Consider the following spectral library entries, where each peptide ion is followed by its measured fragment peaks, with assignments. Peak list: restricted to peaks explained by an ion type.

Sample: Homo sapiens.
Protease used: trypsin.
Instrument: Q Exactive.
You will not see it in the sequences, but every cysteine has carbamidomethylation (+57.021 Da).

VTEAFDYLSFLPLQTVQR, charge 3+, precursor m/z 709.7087
[101.071,3] [imm(Q)] [120.081,64] [imm(F)] [136.076,10] [imm(Y)] [173.129,3] [a2] [175.119,9] [y1]
[183.113,5] [b2-H2O] [183.149,12] [LP-CO internal] [201.124,14] [b2] [211.144,11] [LP internal] [235.107,4] [SF internal]
[303.176,4] [y2] [312.152,3] [b3-H2O] [339.203,5] [PLQ internal] [421.248,11] [y7^2+] [503.291,9] [y4]
[631.352,20] [y5] [744.428,14] [y6] [826.355,4] [b7] [841.491,100] [y7] [954.558,8] [y8]
Assignment confidence: 0.99

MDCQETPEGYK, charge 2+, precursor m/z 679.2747
[104.053,52] [imm(M)] [129.103,27] [y1-H2O] [130.087,8] [y1-NH3] [133.043,38] [imm(C(cam))] [136.076,22] [imm(Y)]
[147.113,11] [y1] [247.075,24] [b2] [276.066,7] [DC internal] [289.098,11] [CQ internal] [367.198,34] [y3]
[407.106,8] [b3] [418.139,10] [CQE internal] [593.295,100] [y5] [694.343,46] [y6] [805.374,10] [y7-H2O]
[823.376,34] [y7] [934.409,14] [y8-NH3]
Assignment confidence: 0.99

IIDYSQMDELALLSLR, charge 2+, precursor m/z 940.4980
[136.076,19] [imm(Y)] [175.120,19] [y1] [199.180,100] [a2] [227.175,45] [b2] [251.103,17] [YS internal]
[279.098,11] [DY internal] [342.203,89] [b3] [375.235,59] [y3] [488.318,43] [y4] [601.404,19] [y5]
[672.432,37] [y6] [785.514,17] [y7] [1029.591,62] [y9] [1160.628,54] [y10] [1288.694,15] [y11]
[1375.703,46] [y12]
Assignment confidence: 0.99